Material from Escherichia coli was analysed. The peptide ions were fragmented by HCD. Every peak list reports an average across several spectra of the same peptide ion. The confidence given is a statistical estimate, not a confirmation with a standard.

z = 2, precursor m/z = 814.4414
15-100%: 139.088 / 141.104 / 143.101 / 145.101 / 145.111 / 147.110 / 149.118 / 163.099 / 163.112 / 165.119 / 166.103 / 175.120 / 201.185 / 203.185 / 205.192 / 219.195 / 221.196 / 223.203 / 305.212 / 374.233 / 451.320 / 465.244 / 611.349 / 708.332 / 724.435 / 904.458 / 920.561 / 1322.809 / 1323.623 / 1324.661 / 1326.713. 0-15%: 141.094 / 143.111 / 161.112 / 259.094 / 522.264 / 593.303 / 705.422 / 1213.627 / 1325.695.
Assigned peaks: y1 = 451.320, y2 = 611.349, y3 = 724.435, y5 = 920.561, b1 = 465.244, b2 = 522.264, b3 = 593.303, b4 = 708.332, b6 = 904.458, cleaved tag = 305.212
Call: [iTRAQ8plex]-C[Carbamidomethyl]GADPVLC[Carbamidomethyl]K[iTRAQ8plex]
Match confidence: 99%
Alternatives: -
Elemental formula: C55[13C]14H118N18[15N]2O20S2
Calculated monoisotopic mass: 1626.8683 Da
From protein: Thiazole synthase (thiG, P30139)
Species: Escherichia coli